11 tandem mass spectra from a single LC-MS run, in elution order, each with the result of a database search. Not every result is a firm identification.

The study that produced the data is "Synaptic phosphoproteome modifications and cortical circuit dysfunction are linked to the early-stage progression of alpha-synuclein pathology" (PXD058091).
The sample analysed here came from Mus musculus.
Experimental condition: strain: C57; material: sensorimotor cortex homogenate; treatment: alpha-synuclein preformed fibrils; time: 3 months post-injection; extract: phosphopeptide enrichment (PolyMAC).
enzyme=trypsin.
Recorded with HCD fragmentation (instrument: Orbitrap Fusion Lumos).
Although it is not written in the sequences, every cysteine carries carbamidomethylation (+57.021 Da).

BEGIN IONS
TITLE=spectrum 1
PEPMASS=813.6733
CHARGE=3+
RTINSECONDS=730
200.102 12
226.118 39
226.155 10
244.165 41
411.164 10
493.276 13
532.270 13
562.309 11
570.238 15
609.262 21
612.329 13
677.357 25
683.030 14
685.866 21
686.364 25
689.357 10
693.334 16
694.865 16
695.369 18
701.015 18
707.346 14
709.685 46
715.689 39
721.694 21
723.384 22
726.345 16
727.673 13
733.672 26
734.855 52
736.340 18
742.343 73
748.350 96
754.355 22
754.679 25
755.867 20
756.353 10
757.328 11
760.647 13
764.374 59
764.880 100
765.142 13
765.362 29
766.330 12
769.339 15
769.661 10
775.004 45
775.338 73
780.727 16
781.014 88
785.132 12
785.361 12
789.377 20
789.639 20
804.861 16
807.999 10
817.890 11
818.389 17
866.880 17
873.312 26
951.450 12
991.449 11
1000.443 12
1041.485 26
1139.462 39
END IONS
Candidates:
  AQGQIRS[Phospho]PTKTHT[Phospho]PS[Phospho]PTS[Phospho]PK, 60%
  AQGQIRSPTKT[Phospho]HT[Phospho]PS[Phospho]PTS[Phospho]PK, 5%
  AQGQIRSPT[Phospho]KTHT[Phospho]PS[Phospho]PTS[Phospho]PK, 5%
Explained peaks (top candidate): b2 (200.102), y2-H2O (226.155), y2 (244.165), y3 (411.164), y5 (609.262), b12++ (693.334), b7-H3PO4 (723.384), b13-H3PO4++ (734.855), y7-H3PO4 (775.338), b15-H3PO4++ (866.880), y7 (873.312)

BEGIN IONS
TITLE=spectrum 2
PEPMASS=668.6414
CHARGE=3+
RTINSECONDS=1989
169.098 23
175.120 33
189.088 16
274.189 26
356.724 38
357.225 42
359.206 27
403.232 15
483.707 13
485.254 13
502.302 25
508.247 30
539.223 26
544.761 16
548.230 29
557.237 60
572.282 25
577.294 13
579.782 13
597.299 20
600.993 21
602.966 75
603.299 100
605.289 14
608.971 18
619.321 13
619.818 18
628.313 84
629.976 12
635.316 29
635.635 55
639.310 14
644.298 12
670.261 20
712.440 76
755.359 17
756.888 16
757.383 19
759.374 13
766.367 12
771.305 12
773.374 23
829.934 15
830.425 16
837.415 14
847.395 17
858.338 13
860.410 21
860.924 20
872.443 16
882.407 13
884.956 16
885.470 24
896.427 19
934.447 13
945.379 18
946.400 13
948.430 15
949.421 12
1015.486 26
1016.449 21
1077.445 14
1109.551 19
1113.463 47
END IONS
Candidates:
  TSSESIVSVPASSTSGS[Phospho]PSR selected as M+1, 95%
Explained peaks: y1 (175.120), b2 (189.088), y3 (359.206), y5-H3PO4 (485.254), y11-H3PO4++ (508.247), y11-H2O++ (548.230), y11++ (557.237), y6-H3PO4 (572.282), b6 (605.289), y6 (670.261), y7 (771.305), b8-H2O (773.374), y9-H3PO4 (847.395), y8 (858.338), b9-H2O (872.443), y9 (945.379), y11-H3PO4 (1015.486), y11 (1113.463)

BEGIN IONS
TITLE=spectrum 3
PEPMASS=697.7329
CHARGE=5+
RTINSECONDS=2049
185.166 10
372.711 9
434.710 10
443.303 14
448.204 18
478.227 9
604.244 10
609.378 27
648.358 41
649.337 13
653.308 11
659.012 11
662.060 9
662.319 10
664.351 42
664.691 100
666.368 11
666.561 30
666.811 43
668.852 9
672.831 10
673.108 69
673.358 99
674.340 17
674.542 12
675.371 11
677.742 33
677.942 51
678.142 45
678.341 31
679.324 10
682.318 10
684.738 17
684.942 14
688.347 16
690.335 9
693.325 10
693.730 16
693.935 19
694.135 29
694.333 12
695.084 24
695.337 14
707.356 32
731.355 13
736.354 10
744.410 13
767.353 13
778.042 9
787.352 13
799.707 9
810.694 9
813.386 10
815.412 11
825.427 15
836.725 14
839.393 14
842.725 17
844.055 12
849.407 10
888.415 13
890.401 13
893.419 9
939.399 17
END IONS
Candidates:
  RPFTNDHSLDEGM[Oxidation]GLVHSNTATEHIPS[Phospho]PAKK selected as M+2, 65%
  RPFTNDHSLDEGM[Oxidation]GLVHSN[Deamidated]TATEHIPS[Phospho]PAKK selected as M+1, 5%
Explained peaks (top candidate): b7++ (434.710), y4 (443.303), b8++ (478.227), y6-H3PO4 (609.378), p-H3PO4^5 (677.742), p-H3PO4^5 iso1 (677.942), p-H3PO4^5 iso2 (678.142), p-H3PO4^5 iso3 (678.341), y6-NH3 (690.335), p-H2O^5 (693.730), p-NH3^5 (693.935), p-NH3^5 iso1 (694.135), p-NH3^5 iso2 (694.333), y6 (707.356), b6 (731.355), b14++ (787.352), b22+++ (799.707), b23+++ (842.725), y15++ (849.407), b24+++ (888.415), b16++ (893.419)

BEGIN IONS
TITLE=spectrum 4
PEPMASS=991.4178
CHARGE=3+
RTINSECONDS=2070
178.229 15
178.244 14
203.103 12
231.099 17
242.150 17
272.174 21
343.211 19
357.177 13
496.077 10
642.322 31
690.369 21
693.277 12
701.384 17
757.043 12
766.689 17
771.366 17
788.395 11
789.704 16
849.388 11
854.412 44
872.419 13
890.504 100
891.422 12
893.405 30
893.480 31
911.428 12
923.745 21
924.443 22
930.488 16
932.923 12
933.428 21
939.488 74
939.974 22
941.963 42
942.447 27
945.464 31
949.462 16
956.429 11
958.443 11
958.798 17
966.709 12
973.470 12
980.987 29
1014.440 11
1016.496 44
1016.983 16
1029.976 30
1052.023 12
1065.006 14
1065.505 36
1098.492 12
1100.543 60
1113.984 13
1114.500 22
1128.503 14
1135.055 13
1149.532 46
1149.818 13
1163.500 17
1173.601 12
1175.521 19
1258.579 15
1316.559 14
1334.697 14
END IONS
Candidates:
  AASETESLDQGSEPS[Phospho]QVSSETEPSDPAR selected as M+1, 15%
  AAS[Phospho]ETESLDQGSEPSQVSSETEPSDPAR selected as M+1, 15%
  AASET[Phospho]ESLDQGSEPSQVSSETEPSDPAR selected as M+1, 10%
  AAS[Phospho]ETESLDQGSEPSQ[Deamidated]VSSETEPSDPAR, 5%
Explained peaks (top candidate): y3 (343.211), y6 (642.322), y7 (771.366), y16-H3PO4++ (849.388), y8 (872.419), b10-H2O (1014.440), y11 (1175.521)

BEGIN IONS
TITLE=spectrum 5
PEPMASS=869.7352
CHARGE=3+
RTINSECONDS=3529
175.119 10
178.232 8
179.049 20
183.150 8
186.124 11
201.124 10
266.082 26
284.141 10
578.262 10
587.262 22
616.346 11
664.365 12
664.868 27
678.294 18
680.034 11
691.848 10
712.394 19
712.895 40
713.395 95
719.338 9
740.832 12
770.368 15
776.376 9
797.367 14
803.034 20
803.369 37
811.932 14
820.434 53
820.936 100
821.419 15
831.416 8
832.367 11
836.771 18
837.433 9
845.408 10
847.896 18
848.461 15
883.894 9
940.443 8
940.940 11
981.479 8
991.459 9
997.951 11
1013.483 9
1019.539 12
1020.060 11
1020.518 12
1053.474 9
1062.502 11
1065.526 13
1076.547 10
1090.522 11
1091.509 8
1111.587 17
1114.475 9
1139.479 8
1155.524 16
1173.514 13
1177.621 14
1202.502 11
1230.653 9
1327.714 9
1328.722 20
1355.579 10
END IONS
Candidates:
  LSPWEDLSQAPTM[Oxidation]DS[Phospho]PLEKNPR, 85%
Precursor error: +4.4 ppm
Explained peaks: y1 (175.119), b2 (201.124), y12-H3PO4++ (691.848), y12++ (740.832), y20+++ (803.034), y20+++ iso1 (803.369), y15++ (883.894), y16++ (940.443), y16++ iso1 (940.940), y17++ (997.951), y18-H3PO4++ (1013.483), y18-H2O++ (1053.474), b19-H3PO4++ (1062.502), y19++ (1155.524)

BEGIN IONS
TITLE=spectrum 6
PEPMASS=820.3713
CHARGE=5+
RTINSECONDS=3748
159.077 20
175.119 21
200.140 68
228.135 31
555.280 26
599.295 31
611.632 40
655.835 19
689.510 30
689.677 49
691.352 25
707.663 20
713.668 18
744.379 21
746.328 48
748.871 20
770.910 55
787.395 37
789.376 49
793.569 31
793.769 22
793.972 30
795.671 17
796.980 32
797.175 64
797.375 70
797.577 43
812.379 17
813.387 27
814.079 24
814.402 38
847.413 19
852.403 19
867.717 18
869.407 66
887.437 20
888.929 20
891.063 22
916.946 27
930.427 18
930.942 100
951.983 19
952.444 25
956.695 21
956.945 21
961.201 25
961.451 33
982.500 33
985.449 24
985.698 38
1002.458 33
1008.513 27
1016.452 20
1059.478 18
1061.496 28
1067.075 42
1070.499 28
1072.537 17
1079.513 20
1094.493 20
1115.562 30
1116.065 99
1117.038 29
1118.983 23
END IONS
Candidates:
  SASQDRLEDVTTHHPWPCSTS[Phospho]QDALSQLGQEGWHR selected as M+1, 60%
  SASQDRLEDVTTHHPWPCS[Phospho]TSQDALSQLGQEGWHR selected as M+1, 20%
  SASQDRLEDVTTHHPWPCST[Phospho]SQDALSQLGQEGWHR selected as M+1, 10%
Explained peaks (top candidate): b2 (159.077), y1 (175.119), y4 (555.280), y10++ (599.295), y11++ (655.835), y12++ (691.352), y19+++ (746.328), y13++ (748.871), b14++ (789.376), y6 (812.379), y6 iso1 (813.387), y15-H3PO4++ (847.413), b22+++ (867.717), y7 (869.407), b8 (887.437), b16++ (930.942), y8 (982.500), b9 (1002.458), b18++ (1059.478), b19-NH3++ (1094.493), y19++ (1118.983)

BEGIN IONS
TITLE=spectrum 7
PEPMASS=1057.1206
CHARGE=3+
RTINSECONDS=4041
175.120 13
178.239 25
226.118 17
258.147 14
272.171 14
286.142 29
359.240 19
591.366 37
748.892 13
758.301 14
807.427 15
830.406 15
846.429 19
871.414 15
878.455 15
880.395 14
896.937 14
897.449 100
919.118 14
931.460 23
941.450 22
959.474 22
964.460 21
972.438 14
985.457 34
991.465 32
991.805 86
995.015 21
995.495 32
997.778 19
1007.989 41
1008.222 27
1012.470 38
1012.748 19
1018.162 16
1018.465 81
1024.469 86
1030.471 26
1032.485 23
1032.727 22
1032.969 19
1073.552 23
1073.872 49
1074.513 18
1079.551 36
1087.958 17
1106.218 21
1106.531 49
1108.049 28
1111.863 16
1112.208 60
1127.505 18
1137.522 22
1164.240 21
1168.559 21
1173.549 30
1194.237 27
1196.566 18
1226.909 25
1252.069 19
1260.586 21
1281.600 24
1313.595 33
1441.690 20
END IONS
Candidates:
  S[Phospho]DDSKSSS[Phospho]PEPVTHLKWDDPYYDIAR selected as M+1, 25%
  SDDS[Phospho]KSSS[Phospho]PEPVTHLKWDDPYYDIAR selected as M+1, 10%
  S[Phospho]DDSKS[Phospho]SSPEPVTHLKWDDPYYDIAR selected as M+1, 10%
  S[Phospho]DDS[Phospho]KSSSPEPVTHLKWDDPYYDIAR selected as M+1, 10%
Explained peaks (top candidate): y1 (175.120), y3 (359.240), y13++ (846.429), y14++ (896.937), y7 (897.449), b17-H3PO4++ (972.438), y16++ (995.015), y8 (1012.470), y18++ (1108.049), y9 (1127.505), y10 (1313.595), y11 (1441.690)

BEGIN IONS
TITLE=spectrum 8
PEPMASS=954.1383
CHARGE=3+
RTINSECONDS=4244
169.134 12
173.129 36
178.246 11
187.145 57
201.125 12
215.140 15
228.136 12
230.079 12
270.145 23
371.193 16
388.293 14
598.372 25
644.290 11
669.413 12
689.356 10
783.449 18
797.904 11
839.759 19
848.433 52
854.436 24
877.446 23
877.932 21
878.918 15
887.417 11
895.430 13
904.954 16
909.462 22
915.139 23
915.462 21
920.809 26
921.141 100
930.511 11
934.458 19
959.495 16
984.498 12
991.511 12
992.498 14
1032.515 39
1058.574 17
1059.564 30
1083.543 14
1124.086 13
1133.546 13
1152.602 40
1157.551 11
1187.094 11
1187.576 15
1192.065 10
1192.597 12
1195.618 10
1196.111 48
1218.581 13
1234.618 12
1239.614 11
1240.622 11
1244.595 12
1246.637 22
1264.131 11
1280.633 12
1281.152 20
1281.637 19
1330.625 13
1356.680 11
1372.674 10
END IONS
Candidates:
  SLS[Phospho]TSGESLYHVLGLDKNATSDDIKK selected as M+2, 55%
  SLST[Phospho]SGESLYHVLGLDKNATSDDIKK selected as M+2, 15%
  S[Phospho]LSTSGESLYHVLGLDKNATSDDIKK selected as M+2, 5%
  SLSTSGES[Phospho]LYHVLGLDKNATSDDIKK selected as M+2, 5%
Explained peaks (top candidate): a2 (173.129), b2 (201.125), b3-H3PO4 (270.145), b4-H3PO4 (371.193), y3 (388.293), b7-H3PO4 (644.290), p-H3PO4+++ (920.809), p-H3PO4+++ iso1 (921.141), b17++ (934.458), y9 (991.511), y22-NH3++ (1187.094), y22++ (1195.618), y22++ iso1 (1196.111), y11 (1234.618), y24-H3PO4++ (1280.633), b13-H3PO4 (1356.680)

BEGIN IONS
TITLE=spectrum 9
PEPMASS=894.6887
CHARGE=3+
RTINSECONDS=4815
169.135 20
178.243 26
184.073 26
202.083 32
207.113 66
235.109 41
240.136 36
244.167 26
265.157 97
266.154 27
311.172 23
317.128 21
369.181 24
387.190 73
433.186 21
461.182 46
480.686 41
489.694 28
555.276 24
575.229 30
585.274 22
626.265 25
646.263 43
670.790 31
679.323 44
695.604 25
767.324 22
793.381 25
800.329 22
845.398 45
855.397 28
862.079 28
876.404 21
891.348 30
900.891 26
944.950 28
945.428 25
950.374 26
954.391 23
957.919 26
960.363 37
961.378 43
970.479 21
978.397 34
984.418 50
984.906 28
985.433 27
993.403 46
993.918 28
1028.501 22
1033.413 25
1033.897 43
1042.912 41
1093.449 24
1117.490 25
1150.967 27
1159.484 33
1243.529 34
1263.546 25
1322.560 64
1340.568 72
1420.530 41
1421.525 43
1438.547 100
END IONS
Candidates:
  EKEPAEGNES[Phospho]SEAPS[Phospho]PVNAMNSFV selected as M+2, 25%
  EKEPAEGNESS[Phospho]EAPS[Phospho]PVNAMNSFV selected as M+2, 25%
  EKEPAEGNES[Phospho]SEAPSPVNAMN[Deamidated]S[Phospho]FV selected as M+1, 20%
  EKEPAEGNES[Phospho]SEAPSPVN[Deamidated]AMNS[Phospho]FV selected as M+1, 15%
Explained peaks (top candidate): b2-H2O (240.136), y2 (265.157), int. PVN (311.172), int. NAM (317.128), b3-H2O (369.181), b3 (387.190), int. PS[Phospho]PV (461.182), b5 (555.276), int. PS[Phospho]PVN (575.229), int. PS[Phospho]PVNA (646.263), b13-H3PO4++ (670.790), b8 (855.397), b17-H3PO4++ (900.891), b9 (984.418), b19-H3PO4++ (993.403), b19-H2O++ (1033.413), b19-NH3++ (1033.897), b22-H3PO4++ (1159.484), b13-H3PO4 (1340.568), b13-H2O (1420.530), b13-NH3 (1421.525), b13 (1438.547)

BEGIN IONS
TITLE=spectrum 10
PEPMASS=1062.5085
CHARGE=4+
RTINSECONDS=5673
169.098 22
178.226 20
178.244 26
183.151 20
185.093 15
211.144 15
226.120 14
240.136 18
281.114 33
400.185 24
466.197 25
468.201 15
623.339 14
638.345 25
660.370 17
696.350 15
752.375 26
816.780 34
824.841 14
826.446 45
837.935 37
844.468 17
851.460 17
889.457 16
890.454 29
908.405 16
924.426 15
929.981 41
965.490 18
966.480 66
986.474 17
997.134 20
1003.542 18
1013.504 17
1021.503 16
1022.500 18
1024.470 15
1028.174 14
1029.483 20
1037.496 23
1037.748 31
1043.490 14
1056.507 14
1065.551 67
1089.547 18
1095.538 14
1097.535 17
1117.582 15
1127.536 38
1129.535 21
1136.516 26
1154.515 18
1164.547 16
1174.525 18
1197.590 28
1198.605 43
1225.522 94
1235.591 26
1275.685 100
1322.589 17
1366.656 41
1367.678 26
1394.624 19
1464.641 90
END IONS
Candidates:
  S[Phospho]LLRSDSDEAAPAAPS[Phospho]PPPSPLAPSPSTNPLVDVELESFK selected as M+1, 20%
  SLLRSDS[Phospho]DEAAPAAPS[Phospho]PPPSPLAPSPSTNPLVDVELESFK selected as M+1, 15%
  SLLRSDS[Phospho]DEAAPAAPSPPPS[Phospho]PLAPSPSTNPLVDVELESFK selected as M+1, 15%
  S[Phospho]LLRSDSDEAAPAAPSPPPS[Phospho]PLAPSPSTNPLVDVELESFK selected as M+1, 10%
Explained peaks (top candidate): int. AP (169.098), int. PL-CO (183.151), int. PS (185.093), int. PL (211.144), int. AAP (240.136), int. PSTN (400.185), y5 (623.339), y11++ (638.345), y6 (752.375), y15++ (837.935), y7 (851.460), y17++ (929.981), y18++ (965.490), y8 (966.480), p-H3PO4++++ (1037.748), b10-H3PO4 (1056.507), y9 (1065.551), b11-H3PO4 (1127.536), b11 (1225.522), y11 (1275.685), b14-H3PO4 (1366.656), b14 (1464.641)

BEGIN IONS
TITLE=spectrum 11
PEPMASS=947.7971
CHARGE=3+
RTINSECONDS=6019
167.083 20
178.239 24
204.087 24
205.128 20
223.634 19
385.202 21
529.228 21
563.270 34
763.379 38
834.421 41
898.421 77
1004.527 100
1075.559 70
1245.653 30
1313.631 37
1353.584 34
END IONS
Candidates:
  S[Phospho]NSVTAGVQADLELEGLAGLATVATEDK selected as M+2, 20%
  S[Phospho]N[Deamidated]SVTAGVQADLELEGLAGLATVATEDK selected as M+1, 15%
  SNS[Phospho]VTAGVQADLELEGLAGLATVATEDK selected as M+2, 15%
  SNSVT[Phospho]AGVQADLELEGLAGLATVATEDK selected as M+2, 10%
Explained peaks (top candidate): y5 (563.270), y7 (763.379), y8 (834.421), y10 (1004.527), y11 (1075.559), y13 (1245.653)